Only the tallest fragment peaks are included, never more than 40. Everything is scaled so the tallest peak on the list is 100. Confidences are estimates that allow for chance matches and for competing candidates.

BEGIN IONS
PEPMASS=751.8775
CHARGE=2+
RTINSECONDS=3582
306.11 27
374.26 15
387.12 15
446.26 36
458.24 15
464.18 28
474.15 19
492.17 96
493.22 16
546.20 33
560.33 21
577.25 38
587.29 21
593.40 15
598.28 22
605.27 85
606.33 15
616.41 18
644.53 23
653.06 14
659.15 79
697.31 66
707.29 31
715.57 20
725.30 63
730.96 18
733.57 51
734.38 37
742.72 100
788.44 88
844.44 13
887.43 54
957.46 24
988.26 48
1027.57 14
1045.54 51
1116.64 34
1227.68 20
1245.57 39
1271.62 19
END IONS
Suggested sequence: [Carbamidomethyl]-SIEAGTVEINEAGR, probability 65%
Peak assignments: b3 (387.12); b4 (458.24); y5 (546.20); b6-H2O (598.28); b6 (616.41); y6 (659.15); b7-H2O (697.31); p-H2O^2 (742.72); y7 (788.44); b8 (844.44); y8 (887.43); b9 (957.46); y10-H2O (1027.57); y10 (1045.54); y11 (1116.64); y12 (1245.57); b12 (1271.62)

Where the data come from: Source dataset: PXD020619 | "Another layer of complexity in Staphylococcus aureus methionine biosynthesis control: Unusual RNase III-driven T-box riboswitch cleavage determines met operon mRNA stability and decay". The origin of the sample is Staphylococcus aureus subsp. aureus str. Newman. Sample details: strain: Newman; material: cells; medium: chemically defined medium without methionine; treatment: methionine addition after methionine deprivation; dose: 10 mM methionine; time: 60 min after methionine addition; method: Orbitrap Elite, label-free. Protein cleavage by trypsin. Precursors were fragmented using CID. Low-resolution MS/MS; allow 0.5 m/z on fragment masses.